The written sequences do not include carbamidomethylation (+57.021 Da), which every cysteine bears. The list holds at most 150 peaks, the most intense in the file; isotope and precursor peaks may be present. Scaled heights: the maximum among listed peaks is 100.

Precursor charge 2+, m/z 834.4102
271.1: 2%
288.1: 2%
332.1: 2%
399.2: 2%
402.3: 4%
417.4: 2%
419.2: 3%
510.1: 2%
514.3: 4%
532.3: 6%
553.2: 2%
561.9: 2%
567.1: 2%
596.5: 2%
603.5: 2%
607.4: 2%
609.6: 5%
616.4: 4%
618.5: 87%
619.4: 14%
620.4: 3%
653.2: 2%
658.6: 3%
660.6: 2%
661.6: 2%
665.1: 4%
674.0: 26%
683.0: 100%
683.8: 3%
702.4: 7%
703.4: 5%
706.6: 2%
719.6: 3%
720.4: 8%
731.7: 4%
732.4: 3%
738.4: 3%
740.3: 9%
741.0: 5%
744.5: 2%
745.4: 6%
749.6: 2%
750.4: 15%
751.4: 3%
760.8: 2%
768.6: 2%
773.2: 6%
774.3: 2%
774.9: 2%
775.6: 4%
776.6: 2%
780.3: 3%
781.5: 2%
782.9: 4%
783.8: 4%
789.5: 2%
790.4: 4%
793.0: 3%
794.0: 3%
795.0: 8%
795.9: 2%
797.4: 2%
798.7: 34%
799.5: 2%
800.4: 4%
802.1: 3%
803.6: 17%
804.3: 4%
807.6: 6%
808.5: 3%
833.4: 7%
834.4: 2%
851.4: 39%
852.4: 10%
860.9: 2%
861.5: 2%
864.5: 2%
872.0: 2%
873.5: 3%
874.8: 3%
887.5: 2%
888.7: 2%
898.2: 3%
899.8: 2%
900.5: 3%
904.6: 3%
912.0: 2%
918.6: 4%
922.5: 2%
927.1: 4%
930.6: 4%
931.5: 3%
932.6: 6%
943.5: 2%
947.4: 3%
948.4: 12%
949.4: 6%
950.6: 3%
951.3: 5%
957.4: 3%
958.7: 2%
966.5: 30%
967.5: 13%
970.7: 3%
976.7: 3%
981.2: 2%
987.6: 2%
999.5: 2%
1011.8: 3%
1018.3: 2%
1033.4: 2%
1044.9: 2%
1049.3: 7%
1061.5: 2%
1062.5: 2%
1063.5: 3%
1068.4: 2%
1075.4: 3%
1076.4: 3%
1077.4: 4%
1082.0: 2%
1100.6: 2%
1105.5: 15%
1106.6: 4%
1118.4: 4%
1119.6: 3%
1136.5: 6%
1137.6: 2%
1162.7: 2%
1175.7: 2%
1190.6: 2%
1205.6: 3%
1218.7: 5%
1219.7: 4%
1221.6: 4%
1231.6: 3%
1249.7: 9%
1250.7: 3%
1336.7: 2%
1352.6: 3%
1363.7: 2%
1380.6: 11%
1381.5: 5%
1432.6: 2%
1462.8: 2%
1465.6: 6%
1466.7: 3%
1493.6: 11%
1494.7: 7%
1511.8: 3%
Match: TSDELRDTMSLMIR
Confidence: 0.99
Close rivals: nothing close
Formula: C67H118N20O25S2
Intensity explained: 54%
Precursor neutral mass: 1666.806 Da
Order not fixed by the main ion series: T1-S2, L5-R6
What each peak is: 419.2: y3+ | 532.3: y4+ | 619.4: y5+ | 750.4: y6+ | 851.4: y7+ | 966.5: y8+ | 618.5: y10++ | 683.0: y11++ | 740.3: y12++ | 702.4: b6+ | 1136.5: b10+ | 1249.7: b11+ | 1380.6: b12+ | 1493.6: b13+ | 271.1: y2-NH3+ | 402.3: y3-NH3+ | 732.4: y6-H2O+ | 948.4: y8-H2O+ | 1105.5: y9-NH3+ | 674.0: y11-H2O++ | 800.4: b7-NH3+ | 1118.4: b10-H2O+ | 1231.6: b11-H2O+ | 1363.7: b12-NH3+ | 620.4: y5+ iso1 | 751.4: y6+ iso1 | 852.4: y7+ iso1 | 967.5: y8+ iso1 | 1106.6: y9-NH3+ iso1 | 1119.6: b10-H2O+ iso1 | 1137.6: b10+ iso1 | 1250.7: b11+ iso1 | 1381.5: b12+ iso1 | 1494.7: b13+ iso1

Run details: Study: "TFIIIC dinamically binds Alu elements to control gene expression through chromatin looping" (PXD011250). The sample was sourced from Homo sapiens. Sample conditions: extract: chromatin immunoprecipitation, on-bead tryptic digest. Digestion of the proteins employed trypsin. Instrument: LTQ Orbitrap Velos, CID. Fragment masses are of low resolution, good to about 0.5 m/z.